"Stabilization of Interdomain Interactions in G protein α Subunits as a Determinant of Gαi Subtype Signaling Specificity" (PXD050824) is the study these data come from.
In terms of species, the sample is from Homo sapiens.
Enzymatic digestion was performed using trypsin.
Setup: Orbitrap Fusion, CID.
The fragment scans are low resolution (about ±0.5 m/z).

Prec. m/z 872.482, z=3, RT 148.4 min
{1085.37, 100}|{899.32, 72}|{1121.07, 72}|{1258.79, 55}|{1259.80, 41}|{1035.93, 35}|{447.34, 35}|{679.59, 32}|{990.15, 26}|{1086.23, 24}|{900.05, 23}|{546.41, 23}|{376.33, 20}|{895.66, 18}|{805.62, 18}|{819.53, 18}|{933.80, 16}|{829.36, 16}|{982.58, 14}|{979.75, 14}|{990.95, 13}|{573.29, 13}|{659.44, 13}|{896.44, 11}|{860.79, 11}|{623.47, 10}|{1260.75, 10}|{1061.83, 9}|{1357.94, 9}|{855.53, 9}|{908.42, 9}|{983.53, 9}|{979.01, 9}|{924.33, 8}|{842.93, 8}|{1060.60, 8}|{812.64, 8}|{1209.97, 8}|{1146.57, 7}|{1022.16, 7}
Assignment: [TMT6plex]-FVFPFDYLPAEQLC[Carbamidomethyl]IVAK[TMT6plex] (firm)
Modifications: a TMT 6/10/11-plex tag on the N-terminus, carbamidomethylation on C14 and a TMT 6/10/11-plex tag on K18
Cleavages seen: 11 of 17
Protein match: Myoferlin (MYOF, Q9NZM1)
Position in protein: 1848-1865
Species: Homo sapiens
Neutral mass: 2614.424 Da
Peak annotations: 376.33 [y1]; 447.34 [y2]; 546.41 [y3]; 659.44 [y4]; 819.53 [y5]; 1060.60 [y7]; 1357.94 [y10]; 679.59 [y10++]; 623.47 [b3]; 982.58 [b6]; 573.29 [b7++]; 1258.79 [b8]; 842.93 [b12++]; 899.32 [b13++]; 979.01 [b14++]; 1035.93 [b15++]; 1085.37 [b16++]; 1121.07 [b17++]; 1061.83 [y16-H2O++]; 983.53 [b6 M+1]; 1259.80 [b8 M+1]